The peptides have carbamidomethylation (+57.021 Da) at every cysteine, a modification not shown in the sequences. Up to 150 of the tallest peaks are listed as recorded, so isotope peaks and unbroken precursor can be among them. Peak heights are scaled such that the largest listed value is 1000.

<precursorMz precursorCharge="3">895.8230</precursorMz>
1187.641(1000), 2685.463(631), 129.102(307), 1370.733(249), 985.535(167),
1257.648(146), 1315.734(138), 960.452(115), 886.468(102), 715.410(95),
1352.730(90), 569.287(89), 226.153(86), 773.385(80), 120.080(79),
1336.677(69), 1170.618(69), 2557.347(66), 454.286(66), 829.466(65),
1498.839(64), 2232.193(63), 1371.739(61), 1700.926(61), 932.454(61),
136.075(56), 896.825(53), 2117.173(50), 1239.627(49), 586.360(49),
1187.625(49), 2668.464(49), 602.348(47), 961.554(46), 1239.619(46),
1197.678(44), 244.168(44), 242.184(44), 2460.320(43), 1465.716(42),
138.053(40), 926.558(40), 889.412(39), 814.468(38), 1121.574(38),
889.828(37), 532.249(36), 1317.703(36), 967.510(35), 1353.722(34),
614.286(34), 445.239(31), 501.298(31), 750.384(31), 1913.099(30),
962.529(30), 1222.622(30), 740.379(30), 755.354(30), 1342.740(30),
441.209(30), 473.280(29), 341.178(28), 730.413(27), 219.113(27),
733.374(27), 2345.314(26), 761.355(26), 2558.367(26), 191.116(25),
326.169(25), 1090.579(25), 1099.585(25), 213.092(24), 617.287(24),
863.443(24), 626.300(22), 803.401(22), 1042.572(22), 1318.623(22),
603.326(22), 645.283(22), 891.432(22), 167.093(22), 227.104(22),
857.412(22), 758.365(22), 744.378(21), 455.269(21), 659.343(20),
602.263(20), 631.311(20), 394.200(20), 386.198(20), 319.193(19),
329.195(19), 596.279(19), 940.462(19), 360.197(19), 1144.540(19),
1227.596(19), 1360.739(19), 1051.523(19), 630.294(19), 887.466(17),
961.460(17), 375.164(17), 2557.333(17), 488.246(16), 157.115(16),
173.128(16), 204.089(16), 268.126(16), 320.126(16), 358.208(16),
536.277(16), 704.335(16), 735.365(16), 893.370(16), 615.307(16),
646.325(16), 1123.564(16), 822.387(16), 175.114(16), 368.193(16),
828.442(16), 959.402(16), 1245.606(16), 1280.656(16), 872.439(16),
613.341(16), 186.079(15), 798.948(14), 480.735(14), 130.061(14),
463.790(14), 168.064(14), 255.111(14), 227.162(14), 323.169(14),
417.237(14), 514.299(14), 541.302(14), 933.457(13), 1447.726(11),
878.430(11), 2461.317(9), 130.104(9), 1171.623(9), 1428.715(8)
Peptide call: KPDIDGFLVGGASLKPEFVEIINAR, 99%
Molecular formula: C123H197N31O36; Explained intensity: 59%; Bonds covered: 21 of 24; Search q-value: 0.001; Protein match: Triosephosphate isomerase (A0A1Z5KWQ3); Location: 222-246; Species: Ornithodoros moubata; Observed mass: 2684.447 Da; Order not fixed by the main ion series: G6-F7, N23-R25
Peak annotations: y(3) 360.197, y(4) 473.280, y(5) 586.360, y(6) 715.410, y(6)++ 358.208, y(7) 814.468, y(8) 961.554, y(9) 1090.579, y(10) 1187.641, y(11) 1315.734, y(16) 1700.926, y(18) 1913.099, y(20) 2117.173, y(21) 2232.193, y(22) 2345.314, y(23) 2460.320, y(24) 2557.347, b(2) 226.153, b(3) 341.178, b(5) 569.287, b(7) 773.385, b(8) 886.468, b(9) 985.535, b(10) 1042.572, b(11) 1099.585, b(12) 1170.618, b(13) 1257.648, b(14) 1370.733, b(15) 1498.839, y(4)-H2O 455.269, b(3)-H2O 323.169, b(9)-H2O 967.510, b(13)-H2O 1239.627, b(14)-H2O 1352.730, a(5) 541.302, a(14) 1342.740, parent-H2O+++ 889.828, parent 2685.463, internal PE 227.104, internal LK 242.184, internal DGF 320.126, internal PDI 326.169, internal PDIDGF 645.283, imm(F) 120.080, b(8) isotope 887.466, b(12) isotope 1171.623, b(14)-H2O isotope 1353.722, b(14) isotope 1371.739, y(23) isotope 2461.317, y(24) isotope 2558.367

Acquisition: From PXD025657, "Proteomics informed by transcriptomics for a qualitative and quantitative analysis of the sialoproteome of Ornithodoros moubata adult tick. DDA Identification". The material is from Ornithodoros moubata. Conditions of this sample: material: saliva; time: adult. Peptides were produced with trypsin as the protease. The mass spectrometer used for acquisition was TripleTOF 6600.